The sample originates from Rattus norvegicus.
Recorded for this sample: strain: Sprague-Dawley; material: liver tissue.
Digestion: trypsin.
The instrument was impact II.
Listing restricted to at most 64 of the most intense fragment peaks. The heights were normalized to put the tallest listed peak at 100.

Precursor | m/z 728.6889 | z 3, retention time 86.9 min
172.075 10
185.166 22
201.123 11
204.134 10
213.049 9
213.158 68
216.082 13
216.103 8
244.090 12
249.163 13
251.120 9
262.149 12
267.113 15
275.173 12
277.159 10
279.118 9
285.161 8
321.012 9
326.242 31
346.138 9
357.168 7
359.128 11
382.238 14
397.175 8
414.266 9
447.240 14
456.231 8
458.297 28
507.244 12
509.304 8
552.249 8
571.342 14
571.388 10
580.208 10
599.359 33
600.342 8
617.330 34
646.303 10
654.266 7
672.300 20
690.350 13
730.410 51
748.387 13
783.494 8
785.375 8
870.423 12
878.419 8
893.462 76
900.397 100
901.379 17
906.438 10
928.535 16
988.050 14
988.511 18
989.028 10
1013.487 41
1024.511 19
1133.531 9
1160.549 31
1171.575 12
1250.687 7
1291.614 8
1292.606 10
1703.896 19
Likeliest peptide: GTTHSTSLDLFMYLNEVAGK, probability 99%
Matched intensity: 46%; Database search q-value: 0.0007; From protein: Argininosuccinate synthase (Ass1, P09034); Residues: 241-260; Protein's organism: Rattus norvegicus; Neutral mass: 2183.045 Da; Cleavage: one end was not made by the enzyme; Order taken from the database: G1-S7, N15-V17, G19-K20
Labelled peaks: y2 at 204.134; y3 at 275.173; y6 at 617.330; y7 at 730.410; y8 at 893.462; y8++ at 447.240; y9 at 1024.511; y10 at 1171.575; b7 at 672.300; b8 at 785.375; b9 at 900.397; b10 at 1013.487; b10++ at 507.244; b11 at 1160.549; b12 at 1291.614; b12++ at 646.303; y13-NH3++ at 748.387; int. SL at 201.123; int. NE at 244.090; int. FM-CO at 251.120; int. FM at 279.118